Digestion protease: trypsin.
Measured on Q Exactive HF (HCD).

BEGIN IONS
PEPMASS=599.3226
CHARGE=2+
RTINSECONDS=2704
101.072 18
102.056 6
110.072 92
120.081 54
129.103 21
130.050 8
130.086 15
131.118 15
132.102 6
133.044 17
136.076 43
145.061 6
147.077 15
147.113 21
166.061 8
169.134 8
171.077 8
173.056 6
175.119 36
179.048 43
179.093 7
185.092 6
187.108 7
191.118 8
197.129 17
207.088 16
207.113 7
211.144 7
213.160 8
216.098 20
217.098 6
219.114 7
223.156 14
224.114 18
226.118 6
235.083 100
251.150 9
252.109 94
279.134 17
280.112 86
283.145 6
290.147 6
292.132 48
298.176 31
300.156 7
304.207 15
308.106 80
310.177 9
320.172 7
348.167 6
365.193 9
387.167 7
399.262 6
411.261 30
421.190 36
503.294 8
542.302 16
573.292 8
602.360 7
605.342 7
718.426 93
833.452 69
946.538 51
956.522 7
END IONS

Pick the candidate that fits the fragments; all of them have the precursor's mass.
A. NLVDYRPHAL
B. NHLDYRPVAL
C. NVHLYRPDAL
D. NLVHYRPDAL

B (NHLDYRPVAL). How many b and y ions does each candidate match? 2 for A, 8 for B, 2 for C and 2 for D.

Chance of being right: 99%
Fragment assignments: 132.102 is y1; 399.262 is y4; 718.426 is y6; 833.452 is y7; 946.538 is y8; 542.302 is y9++; 252.109 is b2; 365.193 is b3; 235.083 is b2-NH3; 348.167 is b3-NH3; 224.114 is a2; 169.134 is int(PV-CO); 197.129 is int(PV); 223.156 is int(HL-CO); 251.150 is int(HL); 320.172 is int(YR); 110.072 is imm. H; 136.076 is imm. Y